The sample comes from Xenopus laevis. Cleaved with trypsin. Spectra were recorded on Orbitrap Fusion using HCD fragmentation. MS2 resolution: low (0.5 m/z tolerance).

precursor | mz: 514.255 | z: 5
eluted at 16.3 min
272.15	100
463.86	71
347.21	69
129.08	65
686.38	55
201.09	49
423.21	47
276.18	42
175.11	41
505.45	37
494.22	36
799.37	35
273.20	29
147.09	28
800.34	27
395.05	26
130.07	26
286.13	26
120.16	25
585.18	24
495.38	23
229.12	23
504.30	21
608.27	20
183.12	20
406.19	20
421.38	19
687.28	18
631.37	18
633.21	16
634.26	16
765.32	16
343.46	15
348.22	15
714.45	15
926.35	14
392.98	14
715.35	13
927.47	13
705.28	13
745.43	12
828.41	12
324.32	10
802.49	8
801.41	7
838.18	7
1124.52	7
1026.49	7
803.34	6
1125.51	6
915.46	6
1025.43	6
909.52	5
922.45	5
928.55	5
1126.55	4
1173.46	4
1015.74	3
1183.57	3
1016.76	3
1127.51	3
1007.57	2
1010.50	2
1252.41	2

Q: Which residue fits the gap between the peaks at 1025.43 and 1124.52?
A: gap=99.09; residue=valine (V); residue mass=99.07

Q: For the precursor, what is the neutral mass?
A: That works out to 2566.239 Da: (m/z − 1.00728) × 5.

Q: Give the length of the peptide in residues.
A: It has 23 residues.

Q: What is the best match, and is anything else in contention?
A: ERHPGSFDVVHVKDANGNNFATR
Certainty: confident, 99%

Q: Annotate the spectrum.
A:
175.11 y1
276.18 y2
347.21 y3
494.22 y4
608.27 y5
286.13 b2
423.21 b3
926.35 b8
463.86 b8(2+)
1025.43 b9
1124.52 b10
631.37 b11(2+)
421.38 b11(3+)
802.49 b14(2+)
838.18 b15(2+)
705.28 y6-NH3
909.52 b8-NH3
1007.57 b9-H2O
406.19 b3-NH3 or b7(2+)
120.16 imm. F
1125.51 b10 M+1

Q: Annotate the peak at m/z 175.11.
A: Ion y1 is the peak at m/z 175.11: the last residue (R), charge 1+.

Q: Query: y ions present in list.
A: y1, y2, y3, y4 and y5.

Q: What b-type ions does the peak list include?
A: b2, b3, b8, b9, b10, b11, b14 and b15.